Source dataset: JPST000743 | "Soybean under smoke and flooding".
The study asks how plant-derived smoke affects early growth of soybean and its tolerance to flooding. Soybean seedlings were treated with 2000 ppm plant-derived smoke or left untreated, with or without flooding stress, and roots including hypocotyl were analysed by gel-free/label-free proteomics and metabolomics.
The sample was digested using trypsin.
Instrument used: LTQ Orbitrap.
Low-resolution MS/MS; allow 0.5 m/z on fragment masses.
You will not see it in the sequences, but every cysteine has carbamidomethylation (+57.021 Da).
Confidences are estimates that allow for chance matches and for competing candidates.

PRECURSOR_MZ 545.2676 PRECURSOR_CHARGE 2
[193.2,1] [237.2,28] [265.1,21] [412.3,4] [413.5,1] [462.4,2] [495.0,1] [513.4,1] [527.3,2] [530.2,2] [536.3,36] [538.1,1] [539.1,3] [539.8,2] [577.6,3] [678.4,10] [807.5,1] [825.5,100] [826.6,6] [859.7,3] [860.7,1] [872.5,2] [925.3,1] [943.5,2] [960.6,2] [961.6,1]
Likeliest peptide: TYFTDMLAK
Estimated probability: 0.99
Molecular formula: C50H76N10O15S; Precursor mass error: -0.5 ppm; Intensity explained: 90%; Precursor neutral mass: 1088.521 Da
Fragment annotation: y5 at 577.6, y6 at 678.4, y7 at 825.5, b2 at 265.1, b3 at 412.3, b4 at 513.4, b7 at 872.5, b8 at 943.5, y7-H2O at 807.5, a2 at 237.2, precursor-H2O 2+ at 536.3, b3 iso1 at 413.5, y7 iso1 at 826.6